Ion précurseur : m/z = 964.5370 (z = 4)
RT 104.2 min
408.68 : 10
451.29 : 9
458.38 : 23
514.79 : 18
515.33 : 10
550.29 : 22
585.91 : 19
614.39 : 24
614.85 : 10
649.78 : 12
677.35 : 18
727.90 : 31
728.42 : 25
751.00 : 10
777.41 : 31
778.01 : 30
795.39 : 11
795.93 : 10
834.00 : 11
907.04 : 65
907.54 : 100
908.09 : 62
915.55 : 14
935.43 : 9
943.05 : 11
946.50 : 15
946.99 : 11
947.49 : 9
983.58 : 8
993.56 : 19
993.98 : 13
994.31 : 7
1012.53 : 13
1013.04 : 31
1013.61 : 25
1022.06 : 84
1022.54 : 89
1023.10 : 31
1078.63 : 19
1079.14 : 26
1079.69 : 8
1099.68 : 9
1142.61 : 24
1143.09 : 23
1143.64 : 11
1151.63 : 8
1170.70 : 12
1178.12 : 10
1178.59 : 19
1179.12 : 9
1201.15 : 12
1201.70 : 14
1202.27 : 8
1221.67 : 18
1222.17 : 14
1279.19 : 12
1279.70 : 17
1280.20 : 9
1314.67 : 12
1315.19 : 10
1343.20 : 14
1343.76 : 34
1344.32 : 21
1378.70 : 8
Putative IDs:
* [TMTpro]-GAQIAAVLAAGADSAQLGTAFLVTPESGANPLHK[TMTpro], probability 0.99
Chemical formula: C159[13C]14H282N42[15N]4O52 | Matched intensity: 35% | Species: Streptomyces formicae | Observed mass: 3854.119 Da
Fragment matches:
m/z 1022.06: y17²⁺ or b20²⁺
m/z 907.04: b17²⁺
m/z 727.90: y11²⁺
m/z 777.41: y12²⁺
m/z 1142.61: y19²⁺ or b22-H2O²⁺
m/z 993.56: y16²⁺
m/z 1078.63: y18²⁺
m/z 1178.59: y20²⁺
m/z 677.35: y10²⁺
m/z 1221.67: y21²⁺
m/z 1343.20: y24²⁺
m/z 915.55: b7
m/z 1201.15: b23²⁺
m/z 1279.19: y22²⁺
m/z 1170.70: b10
m/z 1314.67: y23²⁺
m/z 834.00: y13²⁺
m/z 1099.68: b9
m/z 935.43: b18²⁺
m/z 451.29: y1
m/z 983.58: y6
m/z 1151.63: b22²⁺
m/z 1378.70: y25²⁺

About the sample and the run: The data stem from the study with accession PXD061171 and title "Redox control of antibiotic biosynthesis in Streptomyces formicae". Sample source (organism): Streptomyces formicae. The digest was prepared with trypsin. Tandem mass spectra were obtained on Orbitrap Eclipse by means of CID fragmentation. MS2 resolution: low (0.5 m/z tolerance).